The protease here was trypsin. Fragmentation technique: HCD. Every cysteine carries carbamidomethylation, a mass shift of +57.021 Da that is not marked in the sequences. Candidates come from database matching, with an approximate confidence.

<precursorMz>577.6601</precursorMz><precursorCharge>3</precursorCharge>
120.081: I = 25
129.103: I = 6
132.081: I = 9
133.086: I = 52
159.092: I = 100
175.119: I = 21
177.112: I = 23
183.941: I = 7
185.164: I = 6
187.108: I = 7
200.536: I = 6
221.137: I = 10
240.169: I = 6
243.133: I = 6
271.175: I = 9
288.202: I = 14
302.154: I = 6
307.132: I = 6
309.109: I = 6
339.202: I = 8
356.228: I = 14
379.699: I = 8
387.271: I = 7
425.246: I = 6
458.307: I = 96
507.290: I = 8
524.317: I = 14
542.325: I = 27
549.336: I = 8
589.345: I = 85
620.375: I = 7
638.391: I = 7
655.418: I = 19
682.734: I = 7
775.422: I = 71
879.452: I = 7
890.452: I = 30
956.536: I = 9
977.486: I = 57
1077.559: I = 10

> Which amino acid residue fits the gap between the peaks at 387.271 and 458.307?
Gap: 71.036 | Match: alanine (A) | Residue mass: 71.037

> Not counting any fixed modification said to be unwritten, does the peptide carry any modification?
Yes, the peptide is modified: carbamylation on the N-terminus.

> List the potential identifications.
#1 (carb)-KLASVLVSDWMAVIR (confidence 99%)

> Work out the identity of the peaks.
mz,ion
175.119,y1
288.202,y2
387.271,y3
458.307,y4
589.345,y5
775.422,y6
890.452,y7
977.486,y8
356.228,b3
542.325,b5
655.418,b6
956.536,b9
271.175,y2-NH3
379.699,y6-NH3++
339.202,b3-NH3
425.246,b4-H2O
524.317,b5-H2O
638.391,b6-NH3
187.108,internal SV
302.154,internal MAV
159.092,imm. W

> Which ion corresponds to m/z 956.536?
The ion b9 accounts for m/z 956.536: the first 9 residues (KLASVLVSD), charge 1+.

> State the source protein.
Serine/threonine-protein phosphatase 1 regulatory subunit 10 (PPP1R10, Q96QC0), residues 131 to 145.

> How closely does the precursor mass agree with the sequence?
The mass error is +2.1 ppm, as the calculated m/z is 577.6589.